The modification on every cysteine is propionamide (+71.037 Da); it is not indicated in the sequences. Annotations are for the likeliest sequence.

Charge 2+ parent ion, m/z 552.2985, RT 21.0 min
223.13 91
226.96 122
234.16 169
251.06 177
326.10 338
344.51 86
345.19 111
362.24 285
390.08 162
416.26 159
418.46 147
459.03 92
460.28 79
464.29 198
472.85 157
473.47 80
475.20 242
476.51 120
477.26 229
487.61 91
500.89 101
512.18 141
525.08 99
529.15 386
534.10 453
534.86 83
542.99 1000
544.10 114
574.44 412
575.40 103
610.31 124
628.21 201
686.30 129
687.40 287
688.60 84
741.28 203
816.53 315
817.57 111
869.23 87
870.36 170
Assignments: 234.16 (y2 +SK), 362.24 (y3 +Q), 475.20 (y4 +I), 574.44 (y5 +V), 687.40 (y6 +I), 816.53 (y7 +E), 472.85 (y8++ +Q), 416.26 (b4), 529.15 (b5 +I), 628.21 (b6 +V), 741.28 (b7 +I), 345.19 (y3-NH3), 512.18 (b5-NH3), 610.31 (b6-H2O), 542.99 (precursor-H2O++), 575.40 (y5 13C), 817.57 (y7 13C)
ID: TGQEIVIQSK isolated at M+1
Chance of being right: 0.85
Monoisotopic mass: 1101.6030 Da
Intensity explained: 57%
Bonds covered: 7 of 9
Protein: ABC transporter permease (CPZ25_008140, A0A4P9C786)
Protein positions: 18-27
Species: Eubacterium maltosivorans
Neutral mass: 1102.582 Da (M+1 peak)

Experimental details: The analysed material came from Eubacterium maltosivorans. Eubacterium maltosivorans, a human intestinal acetogen, was grown on lactate plus acetate, on H2/CO2, or on glucose to find proteins involved in lactate use and in the Wood-Ljungdahl pathway. Cell proteomes from each growth condition (three biological replicates each) were compared. The sample: material: cells; time: late exponential phase. Proteins were cut into peptides with trypsin. Instrument: LTQ Orbitrap; fragmentation: CID. Fragment masses are of low resolution, good to about 0.5 m/z.